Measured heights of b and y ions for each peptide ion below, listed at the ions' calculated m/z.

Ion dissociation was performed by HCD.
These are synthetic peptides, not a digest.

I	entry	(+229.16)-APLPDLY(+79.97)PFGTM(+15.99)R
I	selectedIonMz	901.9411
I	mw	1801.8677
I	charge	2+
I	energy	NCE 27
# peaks
175.119;17 [y(1)+]
301.207;100 [b(1)+]
480.223;7 [y(4)+]
511.344;64 [b(3)+]
646.773;18 [y(10)++]
723.424;49 [b(5)+]
724.345;6 [y(6)+]
751.841;19 [y(12)++]
836.508;8 [b(6)+]
1079.538;17 [b(7)+]
1080.458;27 [y(8)+]
1292.538;31 [y(10)+]
1502.675;33 [y(12)+]

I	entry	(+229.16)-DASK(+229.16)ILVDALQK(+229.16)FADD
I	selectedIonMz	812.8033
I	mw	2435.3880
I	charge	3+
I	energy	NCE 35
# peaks
134.045;1 [y(1)+]
345.197;15 [b(1)+]
416.234;3 [b(2)+]
430.766;17 [b(4)++]
487.308;32 [b(5)++]
503.266;3 [b(3)+]
543.850;48 [b(6)++]
593.384;23 [b(7)++]
650.897;100 [b(8)++]
686.416;33 [b(9)++]
742.958;14 [b(10)++]
806.987;9 [b(11)++]
824.435;14 [y(5)+]
860.524;3 [b(4)+]
952.494;13 [y(6)+]
967.572;2 [y(13)++]
973.608;5 [b(5)+]
985.616;2 [b(12)++]
1011.088;3 [y(14)++]
1046.606;6 [y(15)++]
1065.578;7 [y(7)+]
1086.692;3 [b(6)+]
1136.615;21 [y(8)+]
1251.642;12 [y(9)+]
1300.788;4 [b(8)+]
1350.710;5 [y(10)+]
1463.794;2 [y(11)+]
1484.909;2 [b(10)+]

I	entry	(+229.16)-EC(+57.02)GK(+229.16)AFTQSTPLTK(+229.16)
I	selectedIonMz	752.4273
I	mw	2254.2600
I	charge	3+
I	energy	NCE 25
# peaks
344.234;8 [y(4)++]
359.213;7 [b(1)+]
376.276;10 [y(1)+]
394.758;2 [y(5)++]
467.265;3 [b(4)++]
477.323;10 [y(2)+]
502.784;6 [b(5)++]
519.243;1 [b(2)+]
576.318;16 [b(6)++]
590.407;4 [y(3)+]
626.842;14 [b(7)++]
687.460;81 [y(4)+]
690.871;20 [b(8)++]
734.387;26 [b(9)++]
784.911;100 [b(10)++]
788.508;10 [y(5)+]
833.437;2 [b(11)++]
869.019;3 [y(12)++]
875.540;15 [y(6)+]
889.979;7 [b(12)++]
940.503;4 [b(13)++]
949.034;10 [y(13)++]
1003.599;7 [y(7)+]
1104.646;5 [y(8)+]
1151.628;2 [b(6)+]
1251.715;2 [y(9)+]
1252.676;2 [b(7)+]
1568.814;2 [b(10)+]

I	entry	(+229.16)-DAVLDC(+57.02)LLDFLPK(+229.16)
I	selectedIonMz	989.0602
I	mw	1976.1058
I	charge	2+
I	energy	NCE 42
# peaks
345.197;47 [b(1)+]
376.276;23 [y(1)+]
416.234;59 [b(2)+]
473.328;100 [y(2)+]
515.303;56 [b(3)+]
586.413;9 [y(3)+]
628.387;29 [b(4)+]
733.481;8 [y(4)+]
743.414;39 [b(5)+]
848.508;3 [y(5)+]
903.444;16 [b(6)+]
1016.528;5 [b(7)+]
1129.612;3 [b(8)+]
1244.639;8 [b(9)+]

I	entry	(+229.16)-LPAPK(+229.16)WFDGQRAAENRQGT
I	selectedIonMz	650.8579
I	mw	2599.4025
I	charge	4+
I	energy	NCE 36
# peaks
120.066;3 [y(1)+]
343.254;54 [b(1)+]
483.331;19 [b(5)++]
511.344;11 [b(3)+]
575.290;11 [y(5)+]
576.371;8 [b(6)++]
585.675;5 [b(11)+++]
594.297;100 [y(11)++]
649.905;5 [b(7)++]
676.047;8 [b(14)+++]
697.362;8 [y(16)+++]
704.332;3 [y(6)+]
707.418;43 [b(8)++]
714.062;5 [b(15)+++]
753.392;38 [y(18)+++]
775.369;5 [y(7)+]
846.406;5 [y(8)+]

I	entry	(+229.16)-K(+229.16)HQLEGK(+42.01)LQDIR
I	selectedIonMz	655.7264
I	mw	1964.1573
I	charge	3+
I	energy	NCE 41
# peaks
175.119;34 [y(1)+]
288.203;100 [y(2)+]
294.218;6 [b(1)++]
362.747;11 [b(2)++]
403.230;2 [y(3)+]
426.776;22 [b(3)++]
483.318;5 [b(4)++]
531.289;1 [y(4)+]
547.840;10 [b(5)++]
576.351;5 [b(6)++]
587.428;9 [b(1)+]
644.373;2 [y(5)+]
661.403;13 [b(7)++]
717.945;3 [b(8)++]
724.487;3 [b(2)+]
839.488;4 [b(10)++]
852.546;2 [b(3)+]
871.500;6 [y(7)+]
1000.542;3 [y(8)+]
1094.672;1 [b(5)+]
1113.626;3 [y(9)+]
1241.685;1 [y(10)+]
1378.744;2 [y(11)+]